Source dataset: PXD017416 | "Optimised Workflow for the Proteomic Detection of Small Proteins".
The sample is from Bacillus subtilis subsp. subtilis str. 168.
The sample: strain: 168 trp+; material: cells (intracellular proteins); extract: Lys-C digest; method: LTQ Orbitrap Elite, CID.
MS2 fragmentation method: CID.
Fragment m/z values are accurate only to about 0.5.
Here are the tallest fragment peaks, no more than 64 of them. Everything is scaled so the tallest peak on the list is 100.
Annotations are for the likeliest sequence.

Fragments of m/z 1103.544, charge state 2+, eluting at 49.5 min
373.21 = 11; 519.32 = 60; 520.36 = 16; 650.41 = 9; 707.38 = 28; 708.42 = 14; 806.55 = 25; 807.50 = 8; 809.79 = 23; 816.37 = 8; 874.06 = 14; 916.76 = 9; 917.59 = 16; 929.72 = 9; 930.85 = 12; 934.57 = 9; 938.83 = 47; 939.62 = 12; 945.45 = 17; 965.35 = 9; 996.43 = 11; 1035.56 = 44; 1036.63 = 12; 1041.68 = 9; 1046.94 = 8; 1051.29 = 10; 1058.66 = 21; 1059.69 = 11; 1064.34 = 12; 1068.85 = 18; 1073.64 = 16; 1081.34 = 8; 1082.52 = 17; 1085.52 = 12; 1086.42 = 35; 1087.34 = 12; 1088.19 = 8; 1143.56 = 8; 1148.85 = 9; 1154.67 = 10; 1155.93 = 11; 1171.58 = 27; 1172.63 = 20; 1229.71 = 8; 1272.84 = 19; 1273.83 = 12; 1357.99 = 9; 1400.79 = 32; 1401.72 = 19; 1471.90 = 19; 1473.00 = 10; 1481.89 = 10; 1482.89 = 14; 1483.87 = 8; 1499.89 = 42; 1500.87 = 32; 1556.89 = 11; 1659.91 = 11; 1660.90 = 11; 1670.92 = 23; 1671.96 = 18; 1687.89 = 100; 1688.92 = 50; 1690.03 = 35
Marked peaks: {"519.32": "y4", "650.41": "y5", "707.38": "y6", "806.55": "y7", "934.57": "y8", "1035.56": "y9", "1148.85": "y10", "809.79": "y14^2", "874.06": "y15^2", "938.83": "y16^2", "1046.94": "y18^2", "816.37": "b7", "945.45": "b8", "1058.66": "b9", "1171.58": "b10", "1272.84": "b11", "1400.79": "b12", "1499.89": "b13", "1556.89": "b14", "1687.89": "b15", "1154.67": "b10-NH3", "1481.89": "b13-H2O", "1482.89": "b13-NH3", "1670.92": "b15-NH3", "1143.56": "a10", "917.59": "y8-NH3 or a8", "520.36": "y4 13C", "708.42": "y6 13C", "807.50": "y7 13C", "1036.63": "y9 13C", "1059.69": "b9 13C", "1172.63": "b10 13C", "1273.83": "b11 13C", "1401.72": "b12 13C", "1483.87": "b13-NH3 13C", "1500.87": "b13 13C", "1671.96": "b15-NH3 13C", "1688.92": "b15 13C"}
Proposed sequence: NTDEEARELLTQVGMPFQK 0.99
Mods: none | Theoretical neutral mass: 2205.0736 Da | Explained intensity: 71% | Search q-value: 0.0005 | Precursor neutral mass: 2205.073 Da | Order not shown by the fragments: T2-D3, A6-R7, P16-K19